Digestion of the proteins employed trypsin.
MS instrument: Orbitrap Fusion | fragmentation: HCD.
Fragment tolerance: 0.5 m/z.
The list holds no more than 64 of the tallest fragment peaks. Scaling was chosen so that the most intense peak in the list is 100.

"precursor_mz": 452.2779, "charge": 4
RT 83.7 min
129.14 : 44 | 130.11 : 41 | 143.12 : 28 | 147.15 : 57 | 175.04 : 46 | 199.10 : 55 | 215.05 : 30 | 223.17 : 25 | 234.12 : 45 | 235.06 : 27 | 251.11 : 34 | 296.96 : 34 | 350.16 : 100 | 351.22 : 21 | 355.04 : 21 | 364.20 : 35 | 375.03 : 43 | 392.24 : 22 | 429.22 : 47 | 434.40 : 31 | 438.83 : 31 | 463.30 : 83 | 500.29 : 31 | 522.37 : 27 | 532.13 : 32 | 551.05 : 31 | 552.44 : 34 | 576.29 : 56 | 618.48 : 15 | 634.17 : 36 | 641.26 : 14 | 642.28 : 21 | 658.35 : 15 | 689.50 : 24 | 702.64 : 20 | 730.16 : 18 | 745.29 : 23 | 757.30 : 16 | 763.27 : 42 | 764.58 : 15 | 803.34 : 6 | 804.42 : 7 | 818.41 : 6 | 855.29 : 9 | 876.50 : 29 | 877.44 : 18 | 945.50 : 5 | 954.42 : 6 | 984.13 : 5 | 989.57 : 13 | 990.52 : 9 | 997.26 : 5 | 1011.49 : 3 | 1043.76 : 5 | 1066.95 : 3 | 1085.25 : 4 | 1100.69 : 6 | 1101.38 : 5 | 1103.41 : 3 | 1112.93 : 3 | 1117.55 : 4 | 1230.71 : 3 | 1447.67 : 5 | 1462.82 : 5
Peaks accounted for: y(1)+ at 147.15 | y(5)+ at 634.17 | y(6)+ at 763.27 | y(7)+ at 876.50 | y(7)++ at 438.83 | y(8)+ at 989.57 | y(9)+ at 1117.55 | y(10)+ at 1230.71 | y(13)+++ at 532.13 | b(3)+ at 350.16 | b(4)+ at 463.30 | b(5)+ at 576.29 | b(6)+ at 689.50 | b(9)+ at 1043.76 | b(9)++ at 522.37 | b(11)+++ at 434.40 | y(1)-H2O+ at 129.14 | y(6)-H2O+ at 745.29 | y(9)-NH3+ at 1100.69 | b(4)-H2O++ at 223.17 | b(11)-H2O++ or b(11)-NH3++ at 642.28 | b(3)+ iso1 at 351.22 | y(7)+ iso1 at 877.44 | y(8)+ iso1 at 990.52
Possible identities:
1) VIHILIQLIEKEMVK (near certain, 99%)
Mass error: -1.3 ppm
Intensity explained: 48%
Backbone bonds with an ion: 11 of 14